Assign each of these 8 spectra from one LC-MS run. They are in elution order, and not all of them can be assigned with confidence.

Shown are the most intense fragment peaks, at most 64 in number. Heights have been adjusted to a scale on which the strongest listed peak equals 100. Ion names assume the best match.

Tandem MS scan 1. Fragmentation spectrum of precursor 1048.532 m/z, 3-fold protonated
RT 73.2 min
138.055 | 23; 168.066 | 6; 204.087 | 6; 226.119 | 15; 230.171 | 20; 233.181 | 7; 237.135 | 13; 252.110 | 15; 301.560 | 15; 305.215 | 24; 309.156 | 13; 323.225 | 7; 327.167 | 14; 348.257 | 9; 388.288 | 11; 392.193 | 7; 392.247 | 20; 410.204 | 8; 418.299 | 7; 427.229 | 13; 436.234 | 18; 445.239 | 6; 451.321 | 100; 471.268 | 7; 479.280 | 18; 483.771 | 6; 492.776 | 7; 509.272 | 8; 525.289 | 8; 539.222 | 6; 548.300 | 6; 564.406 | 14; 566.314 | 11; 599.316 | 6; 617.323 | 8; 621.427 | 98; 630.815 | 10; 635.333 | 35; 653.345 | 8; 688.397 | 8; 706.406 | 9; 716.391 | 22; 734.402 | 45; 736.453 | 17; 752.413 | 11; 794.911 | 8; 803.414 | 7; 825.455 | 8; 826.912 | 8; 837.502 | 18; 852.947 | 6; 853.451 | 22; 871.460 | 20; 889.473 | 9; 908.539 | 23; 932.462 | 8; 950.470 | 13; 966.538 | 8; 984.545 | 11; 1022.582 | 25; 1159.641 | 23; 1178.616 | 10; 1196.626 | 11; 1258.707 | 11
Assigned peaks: y1+ at 451.321, y3+ at 621.427, b5-H3PO4+ at 734.402, b4-H3PO4+ at 635.333, y7+ at 1022.582, intact tag at 305.215, y6+ at 908.539, y8+ at 1159.641, b6-H3PO4+ at 871.460, b1+ at 392.247, b6-H3PO4++ at 436.234, y5+ at 837.502, b2+ at 479.280, y4+ at 736.453, int(PQ) at 226.119, int(HN) at 252.110, y2+ at 564.406, int(PQT) at 327.167, int(PQT-H2O) at 309.156, int(VH) at 237.135, y19-H2O++ at 1196.626, b7-H3PO4+ at 984.545, y9+ at 1258.707, b3+ at 566.314, b9-H3PO4++ at 630.815, b7-H3PO4++ at 492.776, b3-H2O+ at 548.300
Ranked matches:
#1 [TMTpro]-SSSS[Phospho]VHLM[Oxidation]EPQTTVVHNATDGIK[TMTpro] isolated at M+1, 55%
#2 [TMTpro]-SSSSVHLM[Oxidation]EPQT[Phospho]TVVHNATDGIK[TMTpro] isolated at M+1, 25%
#3 [TMTpro]-SSSSVHLM[Oxidation]EPQTT[Phospho]VVHNATDGIK[TMTpro] isolated at M+1, 15%
The doubt is over which residue is modified.
Measured neutral mass: 3142.574 Da (M+1 peak)

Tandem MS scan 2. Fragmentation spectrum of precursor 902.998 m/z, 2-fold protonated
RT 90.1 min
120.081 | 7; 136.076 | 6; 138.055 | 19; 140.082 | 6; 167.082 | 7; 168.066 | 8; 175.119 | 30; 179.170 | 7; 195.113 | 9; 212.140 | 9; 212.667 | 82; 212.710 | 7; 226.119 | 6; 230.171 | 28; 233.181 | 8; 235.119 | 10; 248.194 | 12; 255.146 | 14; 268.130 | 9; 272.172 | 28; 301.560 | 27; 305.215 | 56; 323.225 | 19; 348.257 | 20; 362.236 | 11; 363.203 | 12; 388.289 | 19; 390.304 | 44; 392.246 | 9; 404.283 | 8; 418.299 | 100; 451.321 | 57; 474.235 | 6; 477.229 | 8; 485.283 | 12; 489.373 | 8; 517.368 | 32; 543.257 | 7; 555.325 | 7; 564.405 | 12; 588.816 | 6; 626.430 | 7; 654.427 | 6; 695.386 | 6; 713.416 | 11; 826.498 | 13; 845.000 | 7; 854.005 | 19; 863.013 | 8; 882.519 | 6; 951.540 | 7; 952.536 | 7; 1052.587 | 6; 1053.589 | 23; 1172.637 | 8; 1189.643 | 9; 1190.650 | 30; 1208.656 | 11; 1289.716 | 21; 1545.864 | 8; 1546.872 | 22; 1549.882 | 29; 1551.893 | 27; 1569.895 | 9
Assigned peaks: b1+ at 418.299, intact tag at 305.215, a1+ at 390.304, b2+ at 517.368, y1+ at 175.119, y11-H3PO4+ iso1 at 1190.650, y2+ at 272.172, y10-H3PO4+ iso1 at 1053.589, y2-NH3+ at 255.146, y4+ at 485.283, y11-H3PO4+ at 1189.643, a2+ at 489.373, y9-H3PO4+ iso1 at 952.536, a3+ at 626.430, y9-H3PO4+ at 951.540, y6-NH3+ at 695.386, y10-H3PO4+ at 1052.587, b3+ at 654.427
Ranked matches:
#1 [TMTpro]-LVHTGS[Phospho]LNINVPR isolated at M+1, 80%
#2 [TMTpro]-LVHT[Phospho]GSLNINVPR isolated at M+1, 15%
The doubt is over which residue is modified.
Measured neutral mass: 1803.981 Da (M+1 peak)

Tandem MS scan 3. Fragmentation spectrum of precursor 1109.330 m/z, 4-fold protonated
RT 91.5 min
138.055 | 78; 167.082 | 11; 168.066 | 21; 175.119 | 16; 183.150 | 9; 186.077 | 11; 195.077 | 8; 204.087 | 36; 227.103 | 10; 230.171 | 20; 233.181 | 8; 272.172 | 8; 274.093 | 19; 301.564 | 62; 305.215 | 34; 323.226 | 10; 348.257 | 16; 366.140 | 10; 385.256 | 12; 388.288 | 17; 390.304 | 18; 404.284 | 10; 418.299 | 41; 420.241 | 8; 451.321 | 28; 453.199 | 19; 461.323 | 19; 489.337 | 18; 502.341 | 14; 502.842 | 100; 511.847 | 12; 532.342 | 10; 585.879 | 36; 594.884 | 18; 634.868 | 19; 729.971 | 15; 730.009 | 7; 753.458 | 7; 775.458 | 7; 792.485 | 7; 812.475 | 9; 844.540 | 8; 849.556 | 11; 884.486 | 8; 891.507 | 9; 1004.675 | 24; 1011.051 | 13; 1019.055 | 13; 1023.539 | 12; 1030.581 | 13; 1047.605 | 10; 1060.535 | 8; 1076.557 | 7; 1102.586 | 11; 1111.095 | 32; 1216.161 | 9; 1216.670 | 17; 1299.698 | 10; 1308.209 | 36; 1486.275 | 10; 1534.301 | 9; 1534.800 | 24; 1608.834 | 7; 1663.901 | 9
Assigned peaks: b4-H3PO4++ at 502.842, b1+ at 418.299, y26++ at 1308.209, intact tag at 305.215, y22++ at 1111.095, b4-H3PO4+ at 1004.675, y30++ iso1 at 1534.800, b6-H3PO4++ at 634.868, b3++ at 461.323, int(PPEE) at 453.199, b2+ at 489.337, a1+ at 390.304, y24++ iso1 at 1216.670, y1+ at 175.119, y20++ at 1019.055, y10-NH3+ at 1030.581, y22-NH3++ at 1102.586, y26-NH3++ at 1299.698, y10+ at 1047.605, y30++ at 1534.301, y16-NH3+ at 1663.901, y24++ at 1216.161, y17++ at 884.486, y2+ at 272.172, y7-NH3+ at 775.458, y7+ at 792.485
Ranked matches:
#1 [TMTpro]-IAK[TMTpro]T[Phospho]PS[Phospho]PPEEPSPLPSPTASPNHTLAPASPAPVRPR isolated at M+1, 80%
#2 something unlisted, 20%
Measured neutral mass: 4433.291 Da (M+1 peak)

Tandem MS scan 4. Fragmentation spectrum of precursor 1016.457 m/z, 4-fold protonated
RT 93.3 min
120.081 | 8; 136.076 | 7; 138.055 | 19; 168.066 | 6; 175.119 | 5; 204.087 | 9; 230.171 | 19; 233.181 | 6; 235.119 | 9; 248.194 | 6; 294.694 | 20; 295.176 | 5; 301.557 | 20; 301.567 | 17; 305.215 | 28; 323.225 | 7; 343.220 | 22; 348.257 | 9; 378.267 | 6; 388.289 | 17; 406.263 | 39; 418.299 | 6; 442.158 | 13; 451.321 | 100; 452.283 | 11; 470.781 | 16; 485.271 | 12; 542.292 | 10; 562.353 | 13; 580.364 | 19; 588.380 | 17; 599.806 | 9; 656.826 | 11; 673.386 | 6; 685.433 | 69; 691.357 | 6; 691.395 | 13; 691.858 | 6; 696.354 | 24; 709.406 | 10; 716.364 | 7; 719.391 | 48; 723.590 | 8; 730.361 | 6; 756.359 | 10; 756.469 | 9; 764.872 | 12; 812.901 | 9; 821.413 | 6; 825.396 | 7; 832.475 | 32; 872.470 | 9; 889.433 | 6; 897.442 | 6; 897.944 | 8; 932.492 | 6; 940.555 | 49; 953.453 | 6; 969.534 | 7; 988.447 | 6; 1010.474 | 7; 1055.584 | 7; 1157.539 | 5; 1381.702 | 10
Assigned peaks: y1+ at 451.321, y3+ at 685.433, y6+ at 940.555, b4+ at 719.391, b1+ at 406.263, b5+ at 832.475, intact tag at 305.215, y3++ at 343.220, y2++ at 294.694, y2+ at 588.380, y6++ at 470.781, a4+ at 691.395, a3+ at 562.353, int(PNDD) at 442.158, b6++ at 485.271, b11-H3PO4++ at 764.872, b9++ at 656.826, b7++ at 542.292, y10+ at 1381.702, b8++ at 599.806, y4+ at 756.469, int(HP) at 235.119, Imm-F at 120.081, y7+ at 1055.584, b6+ at 969.534, y10++ iso1 at 691.858, y10++ at 691.357, b12-H3PO4++ at 821.413, a1+ at 378.267, b10++ at 730.361
Ranked matches:
#1 [TMTpro]-TPSELHNDNFS[Phospho]LS[Phospho]TIAEGS[Phospho]HPNDDPSAPHK[TMTpro], 35%
#2 [TMTpro]-TPSELHNDNFS[Phospho]LST[Phospho]IAEGS[Phospho]HPNDDPSAPHK[TMTpro], 35%
#3 [TMTpro]-TPSELHNDNFS[Phospho]LS[Phospho]T[Phospho]IAEGSHPNDDPSAPHK[TMTpro], 25%
The doubt is over which residue is modified.
Measured neutral mass: 4061.799 Da

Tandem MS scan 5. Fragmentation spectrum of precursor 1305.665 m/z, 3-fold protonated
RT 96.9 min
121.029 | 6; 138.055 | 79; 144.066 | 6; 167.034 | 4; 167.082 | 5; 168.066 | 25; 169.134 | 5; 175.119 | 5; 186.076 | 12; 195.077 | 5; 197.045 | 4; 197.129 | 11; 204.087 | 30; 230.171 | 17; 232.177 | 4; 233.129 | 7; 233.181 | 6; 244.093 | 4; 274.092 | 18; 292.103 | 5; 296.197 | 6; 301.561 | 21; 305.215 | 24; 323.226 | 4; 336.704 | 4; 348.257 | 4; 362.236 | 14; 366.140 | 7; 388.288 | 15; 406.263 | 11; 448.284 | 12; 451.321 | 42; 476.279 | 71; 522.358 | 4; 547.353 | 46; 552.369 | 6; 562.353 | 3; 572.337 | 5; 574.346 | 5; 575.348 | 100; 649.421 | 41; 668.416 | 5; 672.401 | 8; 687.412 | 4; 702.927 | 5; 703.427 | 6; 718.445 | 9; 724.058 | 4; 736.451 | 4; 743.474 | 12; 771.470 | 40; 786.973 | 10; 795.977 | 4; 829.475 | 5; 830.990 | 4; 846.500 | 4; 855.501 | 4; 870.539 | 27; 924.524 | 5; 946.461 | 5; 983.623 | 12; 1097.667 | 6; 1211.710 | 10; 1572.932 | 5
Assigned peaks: b3+ at 575.348, b2+ at 476.279, a3+ at 547.353, y1+ at 451.321, y3+ at 649.421, b5+ at 771.470, b6+ at 870.539, intact tag at 305.215, b1+ at 362.236, a2+ at 448.284, b7+ at 983.623, a5+ at 743.474, int(VP) at 197.129, b9+ at 1211.710, y4-H3PO4+ at 718.445, b4+ at 672.401, b8+ at 1097.667, int(VPV) at 296.197, y2+ at 552.369, int(VP-CO) at 169.134, y7-H3PO4++ at 668.416, y10-H3PO4++ at 795.977, int(EN) at 244.093, y5-H3PO4+ at 846.500
Ranked matches:
#1 [TMTpro]-GNVPVVLNNPYSENEQS[Phospho]PASGK[TMTpro]QS[Phospho]PTK[TMTpro] isolated at M+1, 60%
#2 [TMTpro]-GNVPVVLNNPYS[Phospho]ENEQSPASGK[TMTpro]QS[Phospho]PTK[TMTpro] isolated at M+1, 15%
#3 [TMTpro]-GNVPVVLNNPY[Phospho]SENEQSPASGK[TMTpro]QS[Phospho]PTK[TMTpro] isolated at M+1, 15%
The doubt is over which residue is modified.
Measured neutral mass: 3913.973 Da (M+1 peak)

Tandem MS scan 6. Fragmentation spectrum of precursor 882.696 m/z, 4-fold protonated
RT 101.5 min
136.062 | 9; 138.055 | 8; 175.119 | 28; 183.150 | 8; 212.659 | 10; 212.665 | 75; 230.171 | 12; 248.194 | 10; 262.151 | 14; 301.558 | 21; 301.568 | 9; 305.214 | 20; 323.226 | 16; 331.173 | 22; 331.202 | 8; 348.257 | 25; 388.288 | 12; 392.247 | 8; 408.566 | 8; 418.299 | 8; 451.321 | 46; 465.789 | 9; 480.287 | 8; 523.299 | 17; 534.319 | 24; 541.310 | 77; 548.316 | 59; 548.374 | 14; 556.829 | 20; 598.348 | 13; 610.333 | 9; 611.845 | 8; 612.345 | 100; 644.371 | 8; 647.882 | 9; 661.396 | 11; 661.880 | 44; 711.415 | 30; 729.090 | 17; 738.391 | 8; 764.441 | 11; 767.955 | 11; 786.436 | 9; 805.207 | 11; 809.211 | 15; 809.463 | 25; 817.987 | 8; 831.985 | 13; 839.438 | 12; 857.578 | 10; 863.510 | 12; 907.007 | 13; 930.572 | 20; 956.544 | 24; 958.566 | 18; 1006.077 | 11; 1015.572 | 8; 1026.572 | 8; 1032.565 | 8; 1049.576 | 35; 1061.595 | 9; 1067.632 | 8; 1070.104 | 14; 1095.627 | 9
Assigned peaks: b8++ at 612.345, y5-H3PO4+ at 541.310, b7++ at 548.316, b9++ at 661.880, b10++ at 711.415, y1+ at 175.119, y3-H3PO4+ at 331.173, intact tag at 305.214, a6+ at 930.572, b6+ at 958.566, y2+ at 262.151, b12++ at 831.985, b3+ at 661.396, b11++ at 767.955, b7+ at 1095.627, a7+ at 1067.632, b3++ at 331.202, b3-NH3+ at 644.371, b8+++ at 408.566
Ranked matches:
#1 [TMTpro]-RAEPSLHQVVLQPSRLS[Phospho]PLTQS[Phospho]PLS[Phospho]SR, 40%
#2 [TMTpro]-RAEPSLHQVVLQPSRLSPLT[Phospho]QS[Phospho]PLS[Phospho]SR, 15%
#3 [TMTpro]-RAEPSLHQVVLQPS[Phospho]RLSPLTQS[Phospho]PLS[Phospho]SR, 10%
#4 [TMTpro]-RAEPSLHQVVLQPSRLS[Phospho]PLT[Phospho]QSPLS[Phospho]SR, 5%
#5 something unlisted, 30%
The doubt is over which residue is modified.
Measured neutral mass: 3526.755 Da

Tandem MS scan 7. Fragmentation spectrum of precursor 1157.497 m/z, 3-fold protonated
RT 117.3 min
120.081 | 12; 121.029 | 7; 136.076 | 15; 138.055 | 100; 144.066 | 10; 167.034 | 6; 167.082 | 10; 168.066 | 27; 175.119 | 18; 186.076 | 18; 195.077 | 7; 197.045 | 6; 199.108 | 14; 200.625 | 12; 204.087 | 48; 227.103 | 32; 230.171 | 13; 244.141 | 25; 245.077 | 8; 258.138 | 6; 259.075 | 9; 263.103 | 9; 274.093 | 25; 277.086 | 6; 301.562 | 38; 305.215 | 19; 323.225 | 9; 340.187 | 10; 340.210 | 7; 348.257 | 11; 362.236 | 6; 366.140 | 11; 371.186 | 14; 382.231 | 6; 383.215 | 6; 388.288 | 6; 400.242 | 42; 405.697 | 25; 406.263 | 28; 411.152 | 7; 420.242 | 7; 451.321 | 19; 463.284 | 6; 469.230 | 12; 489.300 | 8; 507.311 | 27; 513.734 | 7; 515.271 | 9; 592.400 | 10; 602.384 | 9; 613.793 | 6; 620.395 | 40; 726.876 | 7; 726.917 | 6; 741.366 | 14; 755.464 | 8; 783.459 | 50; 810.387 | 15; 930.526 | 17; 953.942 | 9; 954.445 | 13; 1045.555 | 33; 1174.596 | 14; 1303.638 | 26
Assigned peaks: b4+ at 783.459, y3-H3PO4+ at 400.242, b3+ at 620.395, b6+ at 1045.555, int(EP) at 227.103, b1+ at 406.263, b2+ at 507.311, b8+ at 1303.638, y2-H3PO4+ at 244.141, intact tag at 305.215, y1+ at 175.119, b5+ at 930.526, Imm-Y at 136.076, y6-H3PO4+ at 741.366, int(EP-CO) at 199.108, b7+ at 1174.596, y6-H3PO4++ at 371.186, y3-H3PO4++ at 200.625, int(EPEL) at 469.230, Imm-F at 120.081, a3+ at 592.400, int(PEL) at 340.187, int(FD) at 263.103, int(EM[Oxidation]-H2O) at 259.075, y4-H3PO4+ at 515.271, b3-H2O+ at 602.384, a4+ at 755.464, int(DE) at 245.077, b2-H2O+ at 489.300, int(EM[Oxidation]) at 277.086, y4-H3PO4++ at 258.138
Ranked matches:
#1 [TMTpro]-TTLYFDEEPELEM[Oxidation]ESLTDS[Phospho]PEDRS[Phospho]R isolated at M+1, 85%
#2 [TMTpro]-TTLYFDEEPELEM[Oxidation]ESLT[Phospho]DSPEDRS[Phospho]R isolated at M+1, 10%
#3 [TMTpro]-TTLYFDEEPELEM[Oxidation]ES[Phospho]LTDSPEDRS[Phospho]R isolated at M+1, 5%
The doubt is over which residue is modified.
Formula: C134[13C]7H220N32[15N]2O61P2S
Measured neutral mass: 3469.469 Da (M+1 peak)

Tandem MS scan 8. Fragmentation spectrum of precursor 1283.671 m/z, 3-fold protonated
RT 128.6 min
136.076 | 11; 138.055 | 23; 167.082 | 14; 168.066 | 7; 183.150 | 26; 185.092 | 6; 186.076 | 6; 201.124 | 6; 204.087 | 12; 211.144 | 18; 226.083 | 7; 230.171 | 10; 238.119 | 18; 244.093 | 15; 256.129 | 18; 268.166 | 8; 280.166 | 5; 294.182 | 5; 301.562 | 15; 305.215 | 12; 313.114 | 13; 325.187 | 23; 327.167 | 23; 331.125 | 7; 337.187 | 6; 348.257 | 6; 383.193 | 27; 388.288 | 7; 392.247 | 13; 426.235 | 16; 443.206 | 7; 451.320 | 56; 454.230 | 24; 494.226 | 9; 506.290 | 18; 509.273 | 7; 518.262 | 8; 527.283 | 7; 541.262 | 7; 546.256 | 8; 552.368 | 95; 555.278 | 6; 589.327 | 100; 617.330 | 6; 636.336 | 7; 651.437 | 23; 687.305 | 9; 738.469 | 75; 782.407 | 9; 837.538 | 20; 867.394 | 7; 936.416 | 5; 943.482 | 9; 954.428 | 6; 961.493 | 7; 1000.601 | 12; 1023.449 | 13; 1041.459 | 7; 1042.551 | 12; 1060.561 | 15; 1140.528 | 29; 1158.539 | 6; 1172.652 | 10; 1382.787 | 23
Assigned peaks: b3-H3PO4+ at 589.327, y2+ at 552.368, y4+ at 738.469, y1+ at 451.320, b8-H2O+ at 1140.528, int(PLGD) at 383.193, int(PL-CO) at 183.150, int(PLNE) at 454.230, int(PLN) at 325.187, y10+ at 1382.787, y3+ at 651.437, int(PSAA) at 327.167, y5+ at 837.538, int(PSA-H2O) at 238.119, b2+ at 506.290, int(PL) at 211.144, int(PSA) at 256.129, int(TPLN) at 426.235, b8-H3PO4+ at 1060.561, int(NE) at 244.093, int(PS-H2O) at 167.082, int(NES-H2O) at 313.114, b1+ at 392.247, y6+ at 1000.601, intact tag at 305.215, Imm-Y at 136.076, y8+ at 1172.652, b3+ at 687.305, int(PLGDY) at 546.256, int(PLG) at 268.166, int(NES) at 331.125, int(PLNES) at 541.262, int(PSAAVT) at 527.283, b5-H2O+ at 867.394, b7-H3PO4+ at 961.493, b7-H2O+ at 1041.459, int(NE-H2O) at 226.083, int(VT) at 201.124, b6-H2O+ at 954.428, b8+ at 1158.539, int(PS) at 185.092
Ranked matches:
#1 [TMTpro]-SNT[Phospho]PTSSVPSAAVTPLNESLQPLGDYVSVTK[TMTpro] isolated at M+1, 85%
#2 something unlisted, 15%
Formula: C153[13C]14H274N37[15N]4O59P
Measured neutral mass: 3847.991 Da (M+1 peak)

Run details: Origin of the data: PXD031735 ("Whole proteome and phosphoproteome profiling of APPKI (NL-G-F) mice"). The analysed material came from Mus musculus. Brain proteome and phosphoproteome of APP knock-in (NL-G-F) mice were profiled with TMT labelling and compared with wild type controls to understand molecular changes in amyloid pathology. Sample conditions: material: brain. Proteolysis: trypsin. Fragmentation: HCD; instrument: Q Exactive HF.